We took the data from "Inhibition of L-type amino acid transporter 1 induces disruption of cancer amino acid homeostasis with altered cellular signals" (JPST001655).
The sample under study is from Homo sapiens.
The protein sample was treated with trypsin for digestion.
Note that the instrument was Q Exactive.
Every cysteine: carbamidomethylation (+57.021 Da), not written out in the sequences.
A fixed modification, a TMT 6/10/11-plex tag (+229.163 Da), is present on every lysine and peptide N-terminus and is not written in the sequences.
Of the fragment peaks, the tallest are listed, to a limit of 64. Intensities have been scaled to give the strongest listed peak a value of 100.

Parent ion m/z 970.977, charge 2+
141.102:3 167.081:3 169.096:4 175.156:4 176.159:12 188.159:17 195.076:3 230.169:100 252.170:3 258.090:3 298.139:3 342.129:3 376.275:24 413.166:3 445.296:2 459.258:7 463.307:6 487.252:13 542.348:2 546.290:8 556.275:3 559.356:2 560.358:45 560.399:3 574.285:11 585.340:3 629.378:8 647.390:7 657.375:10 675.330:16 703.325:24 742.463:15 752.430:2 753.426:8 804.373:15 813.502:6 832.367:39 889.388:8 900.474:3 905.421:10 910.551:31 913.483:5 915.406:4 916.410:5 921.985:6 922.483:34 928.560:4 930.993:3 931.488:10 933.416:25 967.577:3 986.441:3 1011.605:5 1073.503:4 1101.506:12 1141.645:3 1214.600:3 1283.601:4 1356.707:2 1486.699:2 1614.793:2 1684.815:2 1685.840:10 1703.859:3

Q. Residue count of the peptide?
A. Residues: 13.

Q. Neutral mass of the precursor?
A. 1939.939 Da, the result of (m/z minus 1.00728) times 2.

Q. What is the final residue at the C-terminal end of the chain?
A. Lysine, symbol K.

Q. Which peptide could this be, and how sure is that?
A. PCSEETPAIS(+79.97)PSK
Confidence in the match: confident

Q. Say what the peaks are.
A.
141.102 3 int PA-CO
167.081 3 ?
169.096 4 int PA
175.156 4 ?
176.159 12 ?
188.159 17 ?
195.076 3 ?
230.169 100 cleaved tag
252.170 3 ?
258.090 3 ?
298.139 3 ?
342.129 3 ?
376.275 24 y1
413.166 3 ?
445.296 2 y2-H2O
459.258 7 a2
463.307 6 y2
487.252 13 b2
542.348 2 y3-H2O
546.290 8 a3
556.275 3 b3-H2O
559.356 2 ?
560.358 45 y3
560.399 3 ?
574.285 11 b3
585.340 3 ?
629.378 8 y4-H3PO4
647.390 7 ?
657.375 10 ?
675.330 16 y10-H2O^2
703.325 24 b4
742.463 15 y5-H3PO4
752.430 2 ?
753.426 8 ?
804.373 15 a5
813.502 6 y6-H3PO4
832.367 39 b5
889.388 8 ?
900.474 3 ?
905.421 10 a6
910.551 31 y7-H3PO4
913.483 5 ?
915.406 4 b6-H2O
916.410 5 b6-H2O iso1
921.985 6 prec-H3PO4^2
922.483 34 ?
928.560 4 ?
930.993 3 ?
931.488 10 ?
933.416 25 b6
967.577 3 ?
986.441 3 ?
1011.605 5 y8-H3PO4
1073.503 4 a8
1101.506 12 b8
1141.645 3 ?
1214.600 3 b9
1283.601 4 b10-H3PO4
1356.707 2 y11-H3PO4
1486.699 2 ?
1614.793 2 ?
1684.815 2 ?
1685.840 10 ?
1703.859 3 ?